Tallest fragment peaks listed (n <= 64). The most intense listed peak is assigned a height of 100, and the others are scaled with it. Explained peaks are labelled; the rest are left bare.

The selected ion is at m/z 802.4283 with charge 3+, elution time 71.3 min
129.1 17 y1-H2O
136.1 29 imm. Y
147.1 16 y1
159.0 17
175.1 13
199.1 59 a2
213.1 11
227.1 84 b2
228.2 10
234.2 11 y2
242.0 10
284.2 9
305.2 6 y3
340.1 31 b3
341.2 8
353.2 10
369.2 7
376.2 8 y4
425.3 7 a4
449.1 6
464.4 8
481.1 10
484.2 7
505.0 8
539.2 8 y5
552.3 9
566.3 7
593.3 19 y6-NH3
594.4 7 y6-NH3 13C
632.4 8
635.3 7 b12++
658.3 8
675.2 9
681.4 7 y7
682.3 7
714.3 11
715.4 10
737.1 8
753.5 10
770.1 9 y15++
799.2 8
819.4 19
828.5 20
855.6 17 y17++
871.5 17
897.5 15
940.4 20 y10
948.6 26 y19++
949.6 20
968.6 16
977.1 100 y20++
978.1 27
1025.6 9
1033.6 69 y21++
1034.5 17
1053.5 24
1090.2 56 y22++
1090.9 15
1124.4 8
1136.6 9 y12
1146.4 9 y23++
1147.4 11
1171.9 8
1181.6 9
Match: ILIIGSVNGDRMPVAGMAAYAASK (prob. 99%)
Elemental formula: C105H177N29O31S2 | Precursor mass error: +1.0 ppm | Backbone bonds with an ion: 15 of 23 | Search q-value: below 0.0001

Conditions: Proteins were digested with trypsin. Instrument = Orbitrap Fusion; fragmentation = HCD. MS2 resolution: low (0.5 m/z tolerance).